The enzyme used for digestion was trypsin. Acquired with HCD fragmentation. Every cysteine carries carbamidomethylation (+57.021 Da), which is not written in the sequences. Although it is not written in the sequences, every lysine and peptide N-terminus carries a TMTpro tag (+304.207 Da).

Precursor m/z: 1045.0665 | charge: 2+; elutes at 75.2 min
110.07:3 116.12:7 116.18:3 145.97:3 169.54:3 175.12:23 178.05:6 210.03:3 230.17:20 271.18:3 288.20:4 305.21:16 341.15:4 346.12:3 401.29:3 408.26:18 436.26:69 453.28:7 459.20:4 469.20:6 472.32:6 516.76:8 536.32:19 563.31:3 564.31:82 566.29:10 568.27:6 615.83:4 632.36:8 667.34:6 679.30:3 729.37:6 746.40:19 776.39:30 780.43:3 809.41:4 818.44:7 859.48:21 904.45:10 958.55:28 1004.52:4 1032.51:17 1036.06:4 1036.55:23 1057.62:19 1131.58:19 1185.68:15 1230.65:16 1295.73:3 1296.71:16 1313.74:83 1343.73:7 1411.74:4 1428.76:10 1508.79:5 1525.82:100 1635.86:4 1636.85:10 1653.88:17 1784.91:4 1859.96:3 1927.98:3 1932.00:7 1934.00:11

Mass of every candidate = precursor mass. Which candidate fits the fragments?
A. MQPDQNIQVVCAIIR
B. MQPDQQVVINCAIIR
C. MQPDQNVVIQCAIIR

The peptide is MQPDQQVVINCAIIR (B).

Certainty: almost certain
Peak labels:
ion	m/z
y1	175.12
y2	288.20
y3	401.29
y4	472.32
y5	632.36
y6	746.40
y7	859.48
y8	958.55
y9	1057.62
y10	1185.68
y11	1313.74
y12	1428.76
y13	1525.82
y14	1653.88
b1	436.26
b2	564.31
b4	776.39
b5	904.45
b6	1032.51
b7	1131.58
b8	1230.65
b9	1343.73
y2-NH3	271.18
y6-NH3	729.37
y11-NH3	1296.71
y12-NH3	1411.74
y13-NH3	1508.79
y14-H2O	1635.86
y14-NH3	1636.85
y14-H2O^2	818.44
b13-NH3	1784.91
a1	408.26
a2	536.32
a6	1004.52
precursor-H2O^2	1036.06
precursor-NH3^2	1036.55
int. QPD	341.15
int. NCA	346.12
int. INCA	459.20
int. QPDQ	469.20
int. PDQQV	568.27
int. PDQQVV	667.34
whole tag	305.21